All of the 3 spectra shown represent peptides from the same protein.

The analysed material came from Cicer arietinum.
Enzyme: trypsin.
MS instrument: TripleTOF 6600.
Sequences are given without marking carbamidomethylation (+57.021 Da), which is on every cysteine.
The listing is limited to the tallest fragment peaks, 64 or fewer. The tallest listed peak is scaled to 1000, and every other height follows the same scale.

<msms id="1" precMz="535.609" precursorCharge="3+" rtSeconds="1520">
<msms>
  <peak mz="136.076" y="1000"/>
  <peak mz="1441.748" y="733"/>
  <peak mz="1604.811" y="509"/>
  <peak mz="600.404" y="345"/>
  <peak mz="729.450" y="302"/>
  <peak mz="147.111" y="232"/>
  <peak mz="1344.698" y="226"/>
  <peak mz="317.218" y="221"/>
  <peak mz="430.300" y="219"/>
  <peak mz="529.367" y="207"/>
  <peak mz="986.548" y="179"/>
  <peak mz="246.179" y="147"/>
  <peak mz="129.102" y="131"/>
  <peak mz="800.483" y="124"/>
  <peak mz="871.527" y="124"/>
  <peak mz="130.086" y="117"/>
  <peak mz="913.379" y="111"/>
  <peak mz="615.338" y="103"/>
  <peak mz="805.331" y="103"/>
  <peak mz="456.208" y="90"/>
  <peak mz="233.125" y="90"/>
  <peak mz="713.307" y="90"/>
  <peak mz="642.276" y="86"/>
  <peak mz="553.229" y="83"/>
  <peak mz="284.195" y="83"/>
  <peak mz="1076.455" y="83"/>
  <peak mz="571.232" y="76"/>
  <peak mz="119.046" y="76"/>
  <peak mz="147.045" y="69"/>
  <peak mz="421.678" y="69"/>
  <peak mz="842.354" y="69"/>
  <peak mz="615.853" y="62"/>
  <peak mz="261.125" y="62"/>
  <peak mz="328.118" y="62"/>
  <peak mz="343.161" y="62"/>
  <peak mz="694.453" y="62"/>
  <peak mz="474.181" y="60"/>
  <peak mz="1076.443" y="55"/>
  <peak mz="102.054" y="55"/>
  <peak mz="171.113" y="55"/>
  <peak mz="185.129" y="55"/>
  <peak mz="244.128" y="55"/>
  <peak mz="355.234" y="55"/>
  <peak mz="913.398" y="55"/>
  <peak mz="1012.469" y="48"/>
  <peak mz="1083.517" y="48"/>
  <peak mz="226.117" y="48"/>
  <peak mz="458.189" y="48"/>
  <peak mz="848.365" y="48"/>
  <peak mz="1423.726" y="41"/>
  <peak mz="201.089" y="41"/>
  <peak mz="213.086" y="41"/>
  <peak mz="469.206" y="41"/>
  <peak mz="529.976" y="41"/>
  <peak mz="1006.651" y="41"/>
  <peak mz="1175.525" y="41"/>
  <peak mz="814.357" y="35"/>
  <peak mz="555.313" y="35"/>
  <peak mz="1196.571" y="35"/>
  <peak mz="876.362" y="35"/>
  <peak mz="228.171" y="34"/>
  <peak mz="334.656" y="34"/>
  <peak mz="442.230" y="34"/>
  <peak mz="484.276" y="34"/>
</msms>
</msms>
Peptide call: YPDDKDAAEAVIAVK, high, 99%
Peak labels:
  102.05 imm E
  129.10 y(1)-H2O
  130.09 y(1)-NH3
  136.08 imm Y
  147.11 y(1)
  171.11 internal AV
  185.13 internal IA
  213.09 internal PD
  228.17 y(2)-H2O
  233.13 a(2)
  244.13 internal DK
  246.18 y(2)
  261.13 b(2)
  284.20 internal AVI
  317.22 y(3)
  343.16 internal AAEA
  355.23 internal AVIA
  430.30 y(4)
  456.21 internal PDDK
  474.18 internal DDKD
  529.37 y(5)
  571.23 internal PDDKD
  600.40 y(6)
  615.34 y(12) 2+
  729.45 y(7)
  800.48 y(8)
  805.33 b(7)
  871.53 y(9)
  876.36 b(8)
  986.55 y(10)
  1076.46 b(10)
  1175.53 b(11)
  1344.70 y(13)
  1423.73 y(14)-H2O
  1441.75 y(14)
  1604.81 precursor

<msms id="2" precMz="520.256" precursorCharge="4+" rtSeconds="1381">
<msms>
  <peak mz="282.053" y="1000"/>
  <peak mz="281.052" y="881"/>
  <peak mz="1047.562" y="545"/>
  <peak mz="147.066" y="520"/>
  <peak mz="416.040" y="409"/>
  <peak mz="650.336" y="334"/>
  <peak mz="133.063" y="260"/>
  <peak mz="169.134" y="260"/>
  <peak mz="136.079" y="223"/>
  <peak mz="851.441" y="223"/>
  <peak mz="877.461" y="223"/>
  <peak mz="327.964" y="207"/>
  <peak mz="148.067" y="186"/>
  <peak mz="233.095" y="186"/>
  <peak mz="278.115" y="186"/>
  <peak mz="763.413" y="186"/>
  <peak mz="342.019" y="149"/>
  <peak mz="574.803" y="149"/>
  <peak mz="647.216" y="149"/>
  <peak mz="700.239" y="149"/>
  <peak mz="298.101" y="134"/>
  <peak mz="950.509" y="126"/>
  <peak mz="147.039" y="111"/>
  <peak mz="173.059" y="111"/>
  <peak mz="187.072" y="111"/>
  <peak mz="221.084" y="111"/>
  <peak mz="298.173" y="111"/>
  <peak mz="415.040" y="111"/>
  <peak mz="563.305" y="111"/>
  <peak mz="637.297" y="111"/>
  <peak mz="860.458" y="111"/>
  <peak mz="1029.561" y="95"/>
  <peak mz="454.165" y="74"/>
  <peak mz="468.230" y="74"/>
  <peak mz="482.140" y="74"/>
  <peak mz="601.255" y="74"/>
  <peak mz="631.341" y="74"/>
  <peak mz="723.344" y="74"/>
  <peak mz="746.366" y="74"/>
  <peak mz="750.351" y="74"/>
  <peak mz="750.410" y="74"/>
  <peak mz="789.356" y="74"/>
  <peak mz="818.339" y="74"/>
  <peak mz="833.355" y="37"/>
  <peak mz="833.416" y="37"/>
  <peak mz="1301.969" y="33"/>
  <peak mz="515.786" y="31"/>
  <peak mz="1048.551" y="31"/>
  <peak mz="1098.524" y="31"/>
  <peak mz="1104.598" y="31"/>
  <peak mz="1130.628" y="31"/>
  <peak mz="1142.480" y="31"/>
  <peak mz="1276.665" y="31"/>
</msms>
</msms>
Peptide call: ESDEGEAVITPVTLSHEHK, high, 99%
Peak labels:
  574.80 y(10) 2+
  631.34 y(11) 2+
  637.30 y(5)
  647.22 b(6)
  650.34 y(18) 3+
  700.24 b(7)-H2O
  833.42 b(16) 2+
  851.44 y(7)
  950.51 y(8)
  1029.56 y(9)-H2O
  1047.56 y(9)

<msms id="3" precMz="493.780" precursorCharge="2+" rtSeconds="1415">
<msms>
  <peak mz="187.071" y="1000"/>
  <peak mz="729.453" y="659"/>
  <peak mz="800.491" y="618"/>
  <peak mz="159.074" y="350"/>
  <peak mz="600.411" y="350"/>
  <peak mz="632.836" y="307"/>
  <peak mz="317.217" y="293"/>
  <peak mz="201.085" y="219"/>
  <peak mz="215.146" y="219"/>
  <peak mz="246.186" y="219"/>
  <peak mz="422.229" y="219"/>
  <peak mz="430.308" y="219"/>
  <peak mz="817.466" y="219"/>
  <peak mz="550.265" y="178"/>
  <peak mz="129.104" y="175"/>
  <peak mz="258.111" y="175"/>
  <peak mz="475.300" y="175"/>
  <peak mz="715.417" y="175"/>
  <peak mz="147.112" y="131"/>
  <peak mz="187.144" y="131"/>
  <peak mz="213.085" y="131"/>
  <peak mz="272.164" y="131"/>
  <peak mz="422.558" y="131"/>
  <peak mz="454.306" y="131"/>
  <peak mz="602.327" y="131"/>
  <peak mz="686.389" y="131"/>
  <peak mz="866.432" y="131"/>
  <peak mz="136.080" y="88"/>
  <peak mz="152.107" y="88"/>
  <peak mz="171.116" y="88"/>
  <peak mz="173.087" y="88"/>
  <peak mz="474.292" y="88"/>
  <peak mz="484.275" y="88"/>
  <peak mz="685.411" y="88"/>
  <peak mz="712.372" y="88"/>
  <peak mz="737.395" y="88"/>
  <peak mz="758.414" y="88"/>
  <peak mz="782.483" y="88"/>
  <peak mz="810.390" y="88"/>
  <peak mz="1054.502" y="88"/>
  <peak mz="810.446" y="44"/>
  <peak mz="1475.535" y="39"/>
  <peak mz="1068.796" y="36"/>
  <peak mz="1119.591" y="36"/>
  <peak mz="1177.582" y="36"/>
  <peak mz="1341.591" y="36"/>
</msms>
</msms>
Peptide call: DAAEAVIAVK, high, 99%
Peak labels:
  129.10 y(1)-H2O
  147.11 y(1)
  159.07 a(2)
  187.07 b(2)
  246.19 y(2)
  258.11 b(3)
  317.22 y(3)
  430.31 y(4)
  600.41 y(6)
  729.45 y(7)
  782.48 y(8)-H2O
  800.49 y(8)

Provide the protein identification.
Universal stress protein PHOS32 (LOC101498996, A0A1S2YU54).

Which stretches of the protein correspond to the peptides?
YPDDKDAAEAVIAVK (214-228), DAAEAVIAVK (219-228), ESDEGEAVITPVTLSHEHK (229-247).

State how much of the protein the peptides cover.
The protein has 250 residues and they cover 34 of them (14%).